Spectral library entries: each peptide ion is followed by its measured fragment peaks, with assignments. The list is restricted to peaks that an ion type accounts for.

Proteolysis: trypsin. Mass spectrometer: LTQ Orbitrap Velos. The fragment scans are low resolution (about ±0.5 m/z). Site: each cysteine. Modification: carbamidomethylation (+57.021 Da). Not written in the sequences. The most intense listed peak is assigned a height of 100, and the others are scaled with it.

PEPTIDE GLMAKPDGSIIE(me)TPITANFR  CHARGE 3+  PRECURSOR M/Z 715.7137
818.53[100] (y7+)
664.62[75] (b13++)
819.56[52] (y7+ iso1)
704.18[35] (b14-H2O++)
970.46[32] (b10+)
919.54[30] (y8+)
608.44[19] (y5+)
1083.62[18] (b11+)
920.56[17] (y8+ iso1)
1044.60[17] (y19++ or y9-H2O+)
971.54[15] (b10+ iso1)
1062.58[14] (y9+)
542.56[14] (b11++)
507.38[13] (y4+)
501.39[12] (b5+)
721.46[12] (y6+)
688.63[11] (y12++)
1084.64[11] (b11+ iso1)
588.55[11] (y10++)
1063.59[9] (y9+ iso1)
436.35[8] (y3+)
Match probability: 0.90

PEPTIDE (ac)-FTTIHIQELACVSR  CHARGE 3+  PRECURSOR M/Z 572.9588
714.06[100] (y12++)
563.48[39] (b9++)
592.34[31] (y5+)
521.27[29] (y4+)
764.60[27] (y13++)
506.90[20] (b8++)
728.55[14] (b12++)
705.20[14] (y6+ or y12-H2O++)
593.36[13] (y5+ iso1)
522.40[13] (y4+ iso1)
607.01[12] (y10++)
663.51[12] (y11++)
538.48[10] (y9++)
361.23[9] (y3+)
442.38[8] (b7++)
834.49[8] (y7+)
1012.53[8] (b8+)
510.18[8] (y13+++)
245.10[8] (y2-NH3+)
273.14[8] (b2-H2O+)
Match probability: 0.85